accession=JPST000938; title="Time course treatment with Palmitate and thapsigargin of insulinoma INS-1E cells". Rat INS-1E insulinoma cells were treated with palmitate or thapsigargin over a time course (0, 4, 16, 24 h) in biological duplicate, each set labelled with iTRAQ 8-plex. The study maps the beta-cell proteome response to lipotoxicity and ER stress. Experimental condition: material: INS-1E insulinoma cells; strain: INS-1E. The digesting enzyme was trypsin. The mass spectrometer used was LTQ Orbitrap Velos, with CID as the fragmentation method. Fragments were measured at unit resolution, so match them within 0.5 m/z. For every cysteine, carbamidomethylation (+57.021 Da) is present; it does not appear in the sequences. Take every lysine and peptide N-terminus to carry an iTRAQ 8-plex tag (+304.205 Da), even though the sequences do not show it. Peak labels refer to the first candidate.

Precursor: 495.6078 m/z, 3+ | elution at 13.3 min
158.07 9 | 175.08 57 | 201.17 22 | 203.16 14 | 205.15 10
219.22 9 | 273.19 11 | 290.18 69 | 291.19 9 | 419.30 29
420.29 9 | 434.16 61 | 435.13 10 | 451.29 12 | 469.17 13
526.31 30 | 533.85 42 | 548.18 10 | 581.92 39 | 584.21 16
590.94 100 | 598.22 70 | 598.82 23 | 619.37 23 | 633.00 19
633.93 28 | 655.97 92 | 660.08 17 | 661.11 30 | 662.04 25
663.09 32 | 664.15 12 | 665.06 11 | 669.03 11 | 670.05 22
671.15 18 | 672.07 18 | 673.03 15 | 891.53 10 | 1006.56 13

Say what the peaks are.
175.08 y1 | 290.18 y2 | 419.30 y3 | 548.18 y4 | 619.37 y5 | 526.31 y6^2 | 533.85 b4^2 | 598.22 b5^2 | 655.97 b6^2 | 158.07 y1-NH3 | 273.19 y2-NH3 | 434.16 b1 or b2^2 | 420.29 y3 13C

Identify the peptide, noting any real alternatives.
- EKAEEDR (0.99)

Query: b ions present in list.
b4, b5 and b6.